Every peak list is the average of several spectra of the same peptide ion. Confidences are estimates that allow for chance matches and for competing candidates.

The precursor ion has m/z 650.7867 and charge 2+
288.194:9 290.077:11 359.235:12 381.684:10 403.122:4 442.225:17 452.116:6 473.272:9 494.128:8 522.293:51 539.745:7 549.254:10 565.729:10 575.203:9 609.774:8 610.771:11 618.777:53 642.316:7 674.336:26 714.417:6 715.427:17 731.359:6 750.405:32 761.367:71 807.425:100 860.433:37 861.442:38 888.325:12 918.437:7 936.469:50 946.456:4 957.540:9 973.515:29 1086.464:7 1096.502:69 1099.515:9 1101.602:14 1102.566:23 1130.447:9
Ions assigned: y2 288.19, int(C(cam)E) 290.08, y3 359.24, b4 494.13, y4 522.29, y9-H2O^2 539.75, p-CH4SO^2 618.78, y6 750.41, y7 807.43, y8-H2O 918.44, y8 936.47, y9 1096.50
ID: GM(ox)C(cam)EGVEYALR
Posterior probability: 99%
PTMs: oxidation on M2 and carbamidomethylation on C3 | Chemical formula: C53H85N15O19S2 | Share of listed intensity explained: 50% | Bond coverage: 7 of 10 | Residues the ladder does not order: G1-M2, V6-E7, L10-R11

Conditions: Species sampled: Zea mays. Fragmented using CID.